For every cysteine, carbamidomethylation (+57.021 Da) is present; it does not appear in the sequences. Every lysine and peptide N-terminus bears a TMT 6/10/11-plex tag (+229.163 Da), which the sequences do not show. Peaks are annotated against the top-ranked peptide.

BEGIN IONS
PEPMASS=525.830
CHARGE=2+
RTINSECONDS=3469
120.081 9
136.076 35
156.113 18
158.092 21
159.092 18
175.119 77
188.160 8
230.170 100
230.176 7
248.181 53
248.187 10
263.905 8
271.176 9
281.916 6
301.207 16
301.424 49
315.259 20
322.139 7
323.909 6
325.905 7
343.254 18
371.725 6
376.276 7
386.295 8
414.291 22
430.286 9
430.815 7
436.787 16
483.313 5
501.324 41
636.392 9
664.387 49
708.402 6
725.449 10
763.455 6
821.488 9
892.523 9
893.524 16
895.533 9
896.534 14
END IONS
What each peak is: {"tag ion": 230.170, "y1": 175.119, "b4": 664.387, "b3": 501.324, "Imm-Y": 136.076, "y1-NH3": 158.092, "a1": 315.259, "b1": 343.254, "b2": 430.286, "a4": 636.392, "y2-NH3": 271.176, "int(SAY)": 322.139, "y6": 708.402, "b5": 763.455, "b3-H2O": 483.313}
Match: ISAYVLR
Confidence: low
Also possible: LSAYVLR (low)
Mass alone cannot separate the I and L versions.

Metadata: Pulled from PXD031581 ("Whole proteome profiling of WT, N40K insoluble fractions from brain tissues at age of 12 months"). Sample origin: Mus musculus. Sample details: run type: fraction series; material: hippocampus; time: 12 months of age; extract: RIPA-insoluble fraction (8 M urea, 2% SDS); tmt mix: wild type and N40K transgenic; fraction: 25. Proteins were proteolysed with trypsin. Acquisition: HCD on Q Exactive HF.